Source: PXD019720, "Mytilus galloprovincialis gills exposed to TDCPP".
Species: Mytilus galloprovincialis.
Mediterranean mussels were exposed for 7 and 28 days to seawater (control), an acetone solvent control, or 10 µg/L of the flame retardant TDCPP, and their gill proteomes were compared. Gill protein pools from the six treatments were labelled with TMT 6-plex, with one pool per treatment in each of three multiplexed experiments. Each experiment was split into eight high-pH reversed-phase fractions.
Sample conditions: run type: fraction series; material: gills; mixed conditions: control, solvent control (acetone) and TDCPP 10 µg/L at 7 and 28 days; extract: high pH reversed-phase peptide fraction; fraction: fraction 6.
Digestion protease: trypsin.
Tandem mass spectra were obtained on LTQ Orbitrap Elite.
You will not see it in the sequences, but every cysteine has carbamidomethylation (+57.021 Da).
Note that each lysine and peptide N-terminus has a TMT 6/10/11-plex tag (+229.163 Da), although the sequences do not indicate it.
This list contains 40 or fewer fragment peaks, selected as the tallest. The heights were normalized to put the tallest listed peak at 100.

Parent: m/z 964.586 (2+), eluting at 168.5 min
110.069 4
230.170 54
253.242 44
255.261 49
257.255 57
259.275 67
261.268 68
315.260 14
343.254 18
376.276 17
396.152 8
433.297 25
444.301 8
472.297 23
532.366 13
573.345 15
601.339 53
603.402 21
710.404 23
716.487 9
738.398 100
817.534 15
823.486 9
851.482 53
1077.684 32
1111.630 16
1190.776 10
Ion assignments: 110.07 Imm-H, 230.17 intact tag, 315.26 a1, 343.25 b1, 376.28 y1, 396.15 internal EEH, 433.30 y2, 444.30 a2, 472.30 b2, 532.37 y3, 573.35 a3, 601.34 b3, 603.40 y4, 710.40 a4, 716.49 y5, 738.40 b4, 817.53 y6, 823.49 a5, 851.48 b5, 1077.68 y8, 1111.63 b7, 1190.78 y9
Ranked matches:
1. IEEHILFTIAVGK, probability 99%
PTMs: only the fixed ones; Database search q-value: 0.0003; Measured neutral mass: 1927.157 Da; Residues whose order the peaks leave open: L6-F7